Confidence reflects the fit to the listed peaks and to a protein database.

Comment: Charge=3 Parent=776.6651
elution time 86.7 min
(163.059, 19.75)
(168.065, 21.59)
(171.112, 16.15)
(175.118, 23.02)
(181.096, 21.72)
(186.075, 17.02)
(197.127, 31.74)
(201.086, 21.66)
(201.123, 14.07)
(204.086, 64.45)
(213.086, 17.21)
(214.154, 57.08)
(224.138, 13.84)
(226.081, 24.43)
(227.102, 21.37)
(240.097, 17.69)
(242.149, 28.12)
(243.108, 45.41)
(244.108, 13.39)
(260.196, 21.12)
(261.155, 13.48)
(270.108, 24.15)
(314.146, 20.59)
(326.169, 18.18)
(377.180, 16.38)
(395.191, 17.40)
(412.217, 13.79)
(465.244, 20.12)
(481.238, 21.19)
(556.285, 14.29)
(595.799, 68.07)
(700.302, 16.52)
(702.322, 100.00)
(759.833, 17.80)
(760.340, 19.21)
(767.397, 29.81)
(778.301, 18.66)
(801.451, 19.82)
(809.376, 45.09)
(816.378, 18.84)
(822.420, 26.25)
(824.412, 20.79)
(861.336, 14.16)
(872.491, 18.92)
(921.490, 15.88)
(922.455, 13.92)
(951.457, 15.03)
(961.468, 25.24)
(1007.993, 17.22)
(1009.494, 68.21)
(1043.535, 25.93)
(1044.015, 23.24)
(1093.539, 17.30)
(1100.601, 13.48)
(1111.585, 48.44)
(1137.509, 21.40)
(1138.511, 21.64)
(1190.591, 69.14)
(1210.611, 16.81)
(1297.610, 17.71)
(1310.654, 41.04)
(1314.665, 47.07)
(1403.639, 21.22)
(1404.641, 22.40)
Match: M[Oxidation]PEC[Carbamidomethyl]YLDPDTEHDASYGALK
Probability correct: 0.90
Mods: oxidation on M1 and carbamidomethylation on C4
Mass error: +0.5 ppm
Cleavages seen: 6 of 19
Protein's organism: Sparus aurata
Stretches of unproven order: M1-Y5, P8-E11, D13-A18, L19-K20
Assigned peaks:
181.096 b2-CH4SO
260.196 y2
481.238 y9++
702.322 y13++
759.833 y14++
760.340 y14++ isotope
816.378 y15++
824.412 y8
861.336 b7-CH4SO
961.468 y9
1403.639 y13
1404.641 y13 isotope
Looks chimeric with: QITSISIGSAEGFNK, charge 2, m/z 776.40; its peaks: b2 242.149, y2 261.155, y4 465.244, y8 809.376, y9 922.455, y10 1009.494, y13 1310.654

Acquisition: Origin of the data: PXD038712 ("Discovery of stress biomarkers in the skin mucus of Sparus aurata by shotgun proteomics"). The sample is from Sparus aurata. Sample details: material: skin mucus; treatment: hypoxia. Proteins were subjected to digestion with trypsin. These spectra were measured on Q Exactive.